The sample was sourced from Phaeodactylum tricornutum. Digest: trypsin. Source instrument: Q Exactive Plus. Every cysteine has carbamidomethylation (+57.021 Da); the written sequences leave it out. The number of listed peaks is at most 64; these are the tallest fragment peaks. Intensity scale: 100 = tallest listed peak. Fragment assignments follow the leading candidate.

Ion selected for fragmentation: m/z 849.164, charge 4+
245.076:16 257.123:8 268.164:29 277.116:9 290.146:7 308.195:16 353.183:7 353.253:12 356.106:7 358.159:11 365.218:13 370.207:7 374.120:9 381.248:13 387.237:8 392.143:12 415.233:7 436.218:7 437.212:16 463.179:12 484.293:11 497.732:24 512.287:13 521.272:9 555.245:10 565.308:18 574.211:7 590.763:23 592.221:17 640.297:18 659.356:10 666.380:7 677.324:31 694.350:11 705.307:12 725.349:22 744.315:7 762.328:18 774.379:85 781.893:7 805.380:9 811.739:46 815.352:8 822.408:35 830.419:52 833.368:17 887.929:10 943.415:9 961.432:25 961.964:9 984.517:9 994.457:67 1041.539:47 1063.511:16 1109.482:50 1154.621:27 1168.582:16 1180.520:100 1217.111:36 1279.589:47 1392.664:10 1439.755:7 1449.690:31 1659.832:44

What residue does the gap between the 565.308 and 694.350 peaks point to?
They sit 129.042 apart, and that matches glutamate (E) (residue mass 129.043).

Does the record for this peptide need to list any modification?
No modifications to list.

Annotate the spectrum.
245.076 internal ED, 257.123 internal GAQ, 268.164 internal PLG, 277.116 internal FE, 290.146 y(2), 308.195 internal PPL, 356.106 internal EDE-18, 358.159 internal DEL, 365.218 internal PPLG, 370.207 internal LGAQ, 374.120 internal EDE, 381.248 internal PLGL, 392.143 internal FED, 415.233 internal PLGF, 437.212 y(3), 463.179 b(4), 497.732 y(8)(2+), 512.287 internal PPLGF, 555.245 y(9)(2+), 565.308 y(4), 574.211 b(5)-18, 590.763 y(10)(2+), 592.221 b(5), 640.297 y(11)(2+), 659.356 internal PPLGFF, 677.324 y(5)-17, 694.350 y(5), 705.307 b(6), 725.349 y(13)(2+), 744.315 b(7)-18, 762.328 b(7), 781.893 y(14)(2+), 805.380 y(6)-17, 811.739 y(22)(3+), 815.352 b(8)-18, 822.408 y(6), 830.419 y(15)(2+), 833.368 b(8), 887.929 y(16)(2+), 943.415 b(9)-18, 961.432 b(9), 994.457 y(8), 1063.511 y(19)(2+), 1109.482 y(9), 1168.582 y(21)(2+), 1180.520 y(10), 1217.111 y(22)(2+), 1279.589 y(11), 1392.664 y(12), 1449.690 y(13), 1659.832 y(15)

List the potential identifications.
AFEDELGAQPPLGFFDPLGLVADGDQEKFDR
Probability correct: 0.99
Other contenders: none close

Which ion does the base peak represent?
m/z 1180.520 corresponds to y(10), i.e. the last 10 residues (ADGDQEKFDR), charge 1+.

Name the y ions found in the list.
y2, y3, y4, y5, y6, y8, y9, y10, y11, y12, y13, y14, y15, y16, y19, y21 and y22.

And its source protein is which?
Fucoxanthin-chlorophyll a-c binding protein C, chloroplastic (FCPC, Q08586), residues 32 to 62 (other genes whose proteins hold it: 3).

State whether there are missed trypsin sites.
1: after K28.